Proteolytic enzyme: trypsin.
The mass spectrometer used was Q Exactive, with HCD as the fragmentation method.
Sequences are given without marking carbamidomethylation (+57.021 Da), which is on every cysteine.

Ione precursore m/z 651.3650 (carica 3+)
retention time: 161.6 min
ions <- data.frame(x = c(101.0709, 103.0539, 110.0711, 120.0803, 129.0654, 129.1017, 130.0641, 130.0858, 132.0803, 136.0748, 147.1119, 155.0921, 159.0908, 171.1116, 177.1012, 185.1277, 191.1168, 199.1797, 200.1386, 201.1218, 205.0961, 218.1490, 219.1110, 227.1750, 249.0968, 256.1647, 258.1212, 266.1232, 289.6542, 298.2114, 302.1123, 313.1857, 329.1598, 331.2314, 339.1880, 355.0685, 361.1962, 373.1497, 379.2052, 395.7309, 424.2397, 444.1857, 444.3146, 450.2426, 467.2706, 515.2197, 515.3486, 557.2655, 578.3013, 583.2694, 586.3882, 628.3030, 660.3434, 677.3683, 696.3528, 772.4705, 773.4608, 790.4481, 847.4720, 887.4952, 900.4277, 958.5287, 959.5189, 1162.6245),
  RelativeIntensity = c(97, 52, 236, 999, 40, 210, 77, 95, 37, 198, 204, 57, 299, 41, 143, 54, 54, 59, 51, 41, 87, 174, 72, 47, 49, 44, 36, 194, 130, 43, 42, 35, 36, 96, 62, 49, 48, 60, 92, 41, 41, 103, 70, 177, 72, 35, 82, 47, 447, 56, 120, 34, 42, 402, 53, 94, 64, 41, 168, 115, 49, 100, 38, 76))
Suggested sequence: HQLAQVLGFADWAALLAK [0.99]
Modifications: none; Chemical formula: C92H142N24O23; Mass error: +2.7 ppm; Explained intensity: 86%; Backbone bonds with an ion: 16 of 17; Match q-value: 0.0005; Neutral mass: 1951.073 Da
Fragment ions:
  120.0803 imm. F
  578.3013 b5+
  677.3683 b6+
  159.0908 imm. W
  110.0711 imm. H
  129.1017 y1-H2O+
  147.1119 y1+
  266.1232 b2+
  450.2426 b4+
  218.1490 y2+
  847.4720 b8+
  177.1012 GF-CO internal
  289.6542 b5++
  586.3882 y6+
  887.4952 y8+
  444.1857 ADWA internal
  958.5287 y9+
  101.0709 imm. Q
  331.2314 y3+
  130.0858 y1-NH3+
  772.4705 y7+
  379.2052 b3+
  205.0961 GF internal
  515.3486 y5+
  1162.6245 y11+
  219.1110 FA internal
  444.3146 y4+
  339.1880 b6++
  373.1497 ADW internal
  199.1797 LL-CO internal
  185.1277 LA internal
  191.1168 FA-CO internal
  200.1386 y2-H2O+
  249.0968 b2-NH3+
  361.1962 b3-H2O+
  227.1750 LL internal
  256.1647 AAL internal
  298.2114 ALL internal
  302.1123 DW internal
  660.3434 b6-NH3+
  201.1218 y2-NH3+
  424.2397 b8++
  395.7309 b7++
  171.1116 LG internal
  790.4481 b7+
  258.1212 WA internal
  329.1598 WAA internal
  313.1857 QLA internal